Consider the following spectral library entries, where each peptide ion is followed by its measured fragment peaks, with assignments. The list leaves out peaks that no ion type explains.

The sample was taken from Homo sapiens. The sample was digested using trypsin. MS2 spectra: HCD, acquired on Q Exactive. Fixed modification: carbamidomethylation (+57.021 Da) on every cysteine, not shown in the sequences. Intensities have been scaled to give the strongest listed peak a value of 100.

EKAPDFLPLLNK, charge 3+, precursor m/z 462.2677
102.0555	3	a1
120.0810	100	imm F
129.1022	46	y1-H2O
130.0863	9	y1-NH3
147.1126	28	y1
240.1345	11	b2-H2O
243.1443	3	y2-H2O
244.1302	12	y2-NH3
258.1440	3	b2
261.1559	40	y2
284.1251	3	internal APD
292.6910	25	y5²⁺
297.1935	2	internal KAP
311.1728	7	b3-H2O
324.2269	17	internal LPL
329.1796	3	b3
357.2125	2	y3-NH3
360.1549	11	internal PDF
374.2397	24	y3
408.2224	2	b4-H2O
431.1894	3	internal APDF
438.2692	11	internal PLLN
487.3221	13	y4
523.2527	8	b5-H2O
541.2628	3	b5
584.3757	70	y5
670.3191	16	b6-H2O
688.3286	19	b6
Certainty: very strong, 99%

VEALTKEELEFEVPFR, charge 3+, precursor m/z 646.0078
158.0924	16	y1-NH3
175.1190	41	y1
201.1234	100	a2
229.1179	82	b2
272.1613	13	a3
282.1447	19	b3-H2O
300.1550	27	b3
372.1768	14	internal EEL
402.2155	22	y3-NH3
419.2400	77	y3
501.2191	15	internal EELE
518.3106	52	y4
711.8644	8	y11²⁺
794.4201	50	y6
900.4655	11	b8
923.4619	31	y7
1036.5497	21	y8
1165.5797	23	y9
1276.6294	9	y10-H2O
1294.6268	30	y10
Certainty: very strong, 99%

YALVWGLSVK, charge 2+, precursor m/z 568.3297
84.0813	12	imm K-NH3
86.0970	100	imm L/I
129.1022	19	y1-H2O
130.0863	4	y1-NH3
136.0756	50	imm Y
143.1182	3	internal GL-CO
147.1126	10	y1
157.1337	3	internal AL-CO
159.0917	8	imm W
171.1131	2	internal GL
173.1286	3	internal LS-CO
183.1133	3	internal LS-H2O
185.1284	3	internal AL
185.1647	10	internal LV-CO
201.1233	5	internal LS
207.1128	29	a2
213.1594	3	internal LV
235.1077	32	b2
240.1347	2	internal GLS-H2O
244.1093	2	internal WG
246.1815	2	y2
258.1468	3	internal GLS
284.1979	2	internal ALV
286.1551	1	internal VW
333.2135	7	y3
348.1918	7	b3
446.2974	2	y4
456.2612	2	internal LVWG
503.3210	8	y5
689.3974	16	y6
788.4648	8	y7
901.5554	5	y8
972.5814	2	y9
Certainty: very strong, 99%

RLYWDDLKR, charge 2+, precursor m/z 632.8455
101.1078	6	imm K
112.0872	16	imm R-NH3
136.0757	38	imm Y
157.1084	14	y1-H2O
158.0924	9	y1-NH3
159.0921	8	imm W
175.1190	100	y1
253.1667	5	b2-NH3
286.1861	5	y2-NH3
303.2147	5	y2
399.2714	5	y3-NH3
416.2972	38	y3
531.3256	22	y4
623.8400	7	precursor-H2O²⁺
624.3308	42	precursor-NH3²⁺
717.3361	8	b5-NH3
734.3605	21	b5
849.3874	45	b6
962.4765	7	b7
995.4924	7	y7
1073.5459	5	b8-NH3
1090.5726	19	b8
1108.5774	10	y8
Certainty: very strong, 99%

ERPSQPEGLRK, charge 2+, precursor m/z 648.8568
101.0714	11	imm Q
101.1078	7	imm K
102.0555	9	a1
112.0872	11	imm R-NH3
129.1022	100	y1-H2O
130.0864	15	y1-NH3
147.1125	30	y1
269.1239	65	b2-NH3
286.1512	49	b2
295.1408	7	internal PSQ-H2O
313.1524	8	internal PSQ
473.3187	19	y4
575.8023	46	b10²⁺
584.3342	45	y10²⁺
598.2958	11	b5
639.8479	47	precursor-H2O²⁺
640.3472	75	precursor-NH3²⁺
699.4149	20	y6
824.3886	18	b7
1011.5558	54	y9
Certainty: very strong, 99%